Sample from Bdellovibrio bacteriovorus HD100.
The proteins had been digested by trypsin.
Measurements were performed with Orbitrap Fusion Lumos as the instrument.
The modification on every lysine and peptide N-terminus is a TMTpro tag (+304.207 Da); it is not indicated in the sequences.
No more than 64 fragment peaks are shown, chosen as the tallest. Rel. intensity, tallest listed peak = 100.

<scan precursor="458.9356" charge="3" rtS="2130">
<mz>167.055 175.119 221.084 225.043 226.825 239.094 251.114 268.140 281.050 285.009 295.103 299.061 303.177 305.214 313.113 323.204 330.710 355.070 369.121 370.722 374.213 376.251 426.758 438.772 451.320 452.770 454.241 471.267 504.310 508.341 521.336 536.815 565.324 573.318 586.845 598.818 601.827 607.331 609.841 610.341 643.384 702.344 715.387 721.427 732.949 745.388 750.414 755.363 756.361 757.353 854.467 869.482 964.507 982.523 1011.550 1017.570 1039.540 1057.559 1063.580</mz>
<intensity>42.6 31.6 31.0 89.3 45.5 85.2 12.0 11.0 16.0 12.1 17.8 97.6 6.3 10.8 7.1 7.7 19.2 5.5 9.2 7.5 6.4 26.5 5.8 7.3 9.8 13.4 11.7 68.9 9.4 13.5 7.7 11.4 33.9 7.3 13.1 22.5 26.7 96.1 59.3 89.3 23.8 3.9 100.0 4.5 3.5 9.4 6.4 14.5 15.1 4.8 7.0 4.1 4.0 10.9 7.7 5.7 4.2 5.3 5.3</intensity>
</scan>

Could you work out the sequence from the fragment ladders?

The precursor, m/z 458.9356 with charge state 3+, has neutral mass 1373.785 Da.

The y series goes from the C-terminus, and its starting value is water plus a proton (19.018):
y1 175.119: +156.101 = R
y 303.177: +128.058 = a mass that would fit Q, or A + G
y 374.213: +71.036 = A
y 471.267: +97.054 = P
y 715.387: +244.120 = a mass that would fit F + P, or L/I + M
Between the last y ion and the whole peptide (MH+): 659.41 = unidentified residues

b series, read from the N-terminus, starting from a proton (1.007):
b1 376.251: +375.244 = A with the terminal +304.21
b2 504.310: +128.059 = Q

Joining the ladders at b 504.310 and y 715.387: 156.10 = R

The steps fix AQR<gap 244.120>PA<gap 128.058>R, where a mass stands for residues that they leave open.

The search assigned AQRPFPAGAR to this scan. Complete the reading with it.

244.120 = PF (calculated 244.121)
128.058 = GA (calculated 128.059)
Peptide mass: 1373.785 Da (calculated).

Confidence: 0.99
Peak annotations:
ion	m/z
y7	715.387
y5	471.267
b8^2	565.324
y1	175.119
b1	376.251
b3-NH3	643.384
b3^2	330.710
b5^2	452.770
y5-NH3	454.241
b7^2	536.815
y9-NH3	982.523
tag ion	305.214
b2	504.310
b4-NH3^2	370.722
y8-NH3	854.467
y4	374.213
y3	303.177